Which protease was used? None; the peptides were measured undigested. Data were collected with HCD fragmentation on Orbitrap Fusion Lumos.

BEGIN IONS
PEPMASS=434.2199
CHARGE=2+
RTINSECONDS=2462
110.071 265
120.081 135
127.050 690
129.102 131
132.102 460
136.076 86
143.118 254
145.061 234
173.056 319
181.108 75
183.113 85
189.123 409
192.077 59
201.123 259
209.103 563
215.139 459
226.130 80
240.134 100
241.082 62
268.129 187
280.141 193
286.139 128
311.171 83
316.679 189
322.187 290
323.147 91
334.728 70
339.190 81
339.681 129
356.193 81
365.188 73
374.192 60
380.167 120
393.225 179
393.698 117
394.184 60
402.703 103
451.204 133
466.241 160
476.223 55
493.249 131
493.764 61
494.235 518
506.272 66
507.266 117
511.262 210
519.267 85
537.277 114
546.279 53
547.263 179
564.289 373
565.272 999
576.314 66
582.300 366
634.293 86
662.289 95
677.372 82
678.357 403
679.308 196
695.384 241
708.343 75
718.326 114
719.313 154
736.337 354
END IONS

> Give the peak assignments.
- y1, 132.102
- y2, 189.123
- y5, 511.262
- y6, 582.300
- y7, 695.384
- b2, 173.056
- b3, 286.139
- b5, 494.235
- b6, 565.272
- b8, 736.337
- y4-18, 356.193
- y7-17, 678.357
- y7-17^2, 339.681
- b3-18, 268.129
- b5-18, 476.223
- b6-18, 547.263
- b7-17, 662.289
- b8-18, 718.326
- b8-17, 719.313
- a2, 145.061
- a5, 466.241
- a6, 537.277
- a8, 708.343
- int. AH-28, 181.108
- int. AH, 209.103
- int. AHA, 280.141
- int. LAH, 322.187
- int. HAN, 323.147
- int. HANG, 380.167
- int. LAHA, 393.225
- int. AHAN, 394.184
- immonium H, 110.071

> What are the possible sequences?
GDLAHANGL (99%)

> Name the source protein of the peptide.
WD repeat-containing protein 26 (WDR26, Q9H7D7), residues 51 to 59.

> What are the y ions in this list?
y1, y2, y5, y6 and y7.